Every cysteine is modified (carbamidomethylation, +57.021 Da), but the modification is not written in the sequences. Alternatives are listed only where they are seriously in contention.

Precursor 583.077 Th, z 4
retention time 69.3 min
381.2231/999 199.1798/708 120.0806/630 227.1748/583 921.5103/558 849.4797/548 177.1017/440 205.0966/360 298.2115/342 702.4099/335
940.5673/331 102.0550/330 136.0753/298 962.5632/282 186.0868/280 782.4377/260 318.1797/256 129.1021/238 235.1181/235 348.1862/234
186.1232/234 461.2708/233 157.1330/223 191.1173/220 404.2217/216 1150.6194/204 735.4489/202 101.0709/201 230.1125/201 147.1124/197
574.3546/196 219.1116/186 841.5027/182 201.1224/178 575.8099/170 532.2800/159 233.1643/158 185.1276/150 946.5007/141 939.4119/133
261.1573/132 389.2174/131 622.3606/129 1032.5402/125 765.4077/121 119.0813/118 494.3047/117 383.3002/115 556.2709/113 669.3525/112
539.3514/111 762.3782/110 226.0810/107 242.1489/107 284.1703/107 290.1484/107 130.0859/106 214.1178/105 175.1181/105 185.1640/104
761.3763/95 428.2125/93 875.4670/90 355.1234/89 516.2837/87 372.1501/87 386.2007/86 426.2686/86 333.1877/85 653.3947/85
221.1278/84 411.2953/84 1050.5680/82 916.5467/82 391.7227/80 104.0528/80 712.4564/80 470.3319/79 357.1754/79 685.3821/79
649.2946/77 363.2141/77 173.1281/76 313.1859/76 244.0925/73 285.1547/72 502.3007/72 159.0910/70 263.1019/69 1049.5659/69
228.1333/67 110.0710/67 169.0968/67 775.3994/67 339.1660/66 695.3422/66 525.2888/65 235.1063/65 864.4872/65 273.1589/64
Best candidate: ILAIQNELANVTQGEIQIPHK (confidence 99%)
PTMs: none | Theoretical neutral mass: 2328.2801 Da | Explained intensity: 43% | Cleavages seen: 16 of 20 | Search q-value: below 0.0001 | Protein: Vigilin-like (LOC116290901, A0A6P8HFY0) | Location: 656-676 | Precursor neutral mass: 2328.279 Da | Stretches of unproven order: L8-V11
Labelled peaks:
101.0709  imm(Q)
102.0550  imm(E)
110.0710  imm(H)
129.1021  y1-H2O+
130.0859  y1-NH3+
147.1124  y1+
191.1173  y3++
199.1798  a2+
227.1748  b2+
284.1703  y2+
285.1547  internal-ANV
298.2115  b3+
313.1859  internal-AIQ
339.1660  internal-NEL-H2O
357.1754  internal-NEL
363.2141  y3-H2O+
372.1501  internal-QNE
381.2231  y3+
383.3002  a4+
386.2007  internal-ANVT
411.2953  b4+
426.2686  internal-LAIQ
428.2125  internal-NELA
494.3047  y4+
516.2837  y9-H2O++
525.2888  y9++
539.3514  b5+
575.8099  y10++
622.3606  y5+
653.3947  b6+
735.4489  y6+
765.4077  b7-NH3+
782.4377  b7+
864.4872  y7+
921.5103  y8+
1032.5402  y9-NH3+
1049.5659  y9+
1050.5680  y9+ M+1
1150.6194  y10+

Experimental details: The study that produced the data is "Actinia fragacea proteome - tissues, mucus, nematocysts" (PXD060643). Species of origin: Actinia fragacea. The sample: material: nematocysts; extract: SDT buffer protein extract, trypsin digest. The protease here was trypsin. The mass spectrometer was Q Exactive HF.